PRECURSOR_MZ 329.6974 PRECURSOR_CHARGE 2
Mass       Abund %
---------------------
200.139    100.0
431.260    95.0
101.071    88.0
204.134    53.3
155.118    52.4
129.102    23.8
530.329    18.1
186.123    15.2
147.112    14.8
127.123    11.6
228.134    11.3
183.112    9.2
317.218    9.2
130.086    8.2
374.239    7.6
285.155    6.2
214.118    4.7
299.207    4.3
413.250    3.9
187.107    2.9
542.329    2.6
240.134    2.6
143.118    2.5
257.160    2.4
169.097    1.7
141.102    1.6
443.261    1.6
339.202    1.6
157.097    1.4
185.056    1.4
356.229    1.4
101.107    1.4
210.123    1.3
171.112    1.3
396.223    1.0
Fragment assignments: a1 101.071; imm(K) 101.107; y1-H2O 129.102; y1-NH3 130.086; int. GL-CO 143.118; y1 147.112; int. VG 157.097; int. GL 171.112; y2-H2O 186.123; y2-NH3 187.107; a2 200.139; y2 204.134; b2-H2O 210.123; int. VGG 214.118; b2 228.134; a3 257.160; b3 285.155; y3-H2O 299.207; y3 317.218; y4-H2O 356.229; y4 374.239; y5 431.260; y6 530.329
Proposed sequence: [Carbamidomethyl]-AVGGLGK
Estimated confidence: probable
Other contenders: -
Modified residues: carbamidomethylation on the N-terminus
Formula: C28H51N9O9
Bond coverage: 6 of 6
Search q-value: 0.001
Organism: Homo sapiens
Measured neutral mass: 657.380 Da
Order taken from the database: none

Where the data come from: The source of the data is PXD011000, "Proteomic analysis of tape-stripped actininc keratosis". Species of origin: Homo sapiens. The sample: material: skin stratum corneum (tape strip); clinical group: actinic keratosis lesion. The digestion used trypsin. The fragmentation method was HCD, and the measurements were made on Q Exactive.